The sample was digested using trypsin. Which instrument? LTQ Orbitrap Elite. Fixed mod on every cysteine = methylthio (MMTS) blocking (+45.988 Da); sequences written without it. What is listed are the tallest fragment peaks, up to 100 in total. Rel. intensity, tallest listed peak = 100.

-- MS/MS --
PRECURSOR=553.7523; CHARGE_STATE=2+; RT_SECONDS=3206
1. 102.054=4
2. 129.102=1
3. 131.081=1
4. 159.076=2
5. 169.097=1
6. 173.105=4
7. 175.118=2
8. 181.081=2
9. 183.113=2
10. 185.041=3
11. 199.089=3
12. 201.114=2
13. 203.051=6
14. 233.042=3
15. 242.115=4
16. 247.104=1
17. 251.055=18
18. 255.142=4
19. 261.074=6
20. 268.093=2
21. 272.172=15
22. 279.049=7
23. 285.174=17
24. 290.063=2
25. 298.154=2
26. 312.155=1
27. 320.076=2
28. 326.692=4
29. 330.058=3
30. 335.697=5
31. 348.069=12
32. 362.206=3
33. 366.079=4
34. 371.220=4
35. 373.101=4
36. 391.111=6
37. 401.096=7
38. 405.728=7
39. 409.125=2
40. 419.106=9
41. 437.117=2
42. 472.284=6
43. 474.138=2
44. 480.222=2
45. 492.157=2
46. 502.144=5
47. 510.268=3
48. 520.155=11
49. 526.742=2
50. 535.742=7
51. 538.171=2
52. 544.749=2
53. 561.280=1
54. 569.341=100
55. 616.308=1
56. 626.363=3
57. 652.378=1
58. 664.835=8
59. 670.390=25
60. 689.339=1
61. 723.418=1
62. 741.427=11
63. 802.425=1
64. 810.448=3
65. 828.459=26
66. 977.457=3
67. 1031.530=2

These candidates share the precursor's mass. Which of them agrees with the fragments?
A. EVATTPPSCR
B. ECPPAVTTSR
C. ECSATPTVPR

C, which is ECSATPTVPR.

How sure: 0.99
Peak identities: [(175.118, "y(1)"), (272.172, "y(2)"), (472.284, "y(4)"), (569.341, "y(5)"), (285.174, "y(5)++"), (670.390, "y(6)"), (335.697, "y(6)++"), (741.427, "y(7)"), (371.220, "y(7)++"), (828.459, "y(8)"), (977.457, "y(9)"), (279.049, "b(2)"), (366.079, "b(3)"), (437.117, "b(4)"), (538.171, "b(5)"), (255.142, "y(2)-NH3"), (652.378, "y(6)-H2O"), (326.692, "y(6)-H2O++"), (723.418, "y(7)-H2O"), (810.448, "y(8)-H2O"), (405.728, "y(8)-H2O++"), (480.222, "y(9)-H2O++"), (348.069, "b(3)-H2O"), (419.106, "b(4)-H2O"), (520.155, "b(5)-H2O"), (102.054, "a(1)"), (251.055, "a(2)"), (544.749, "prec-H2O++"), (131.081, "int SA-CO"), (159.076, "int SA")]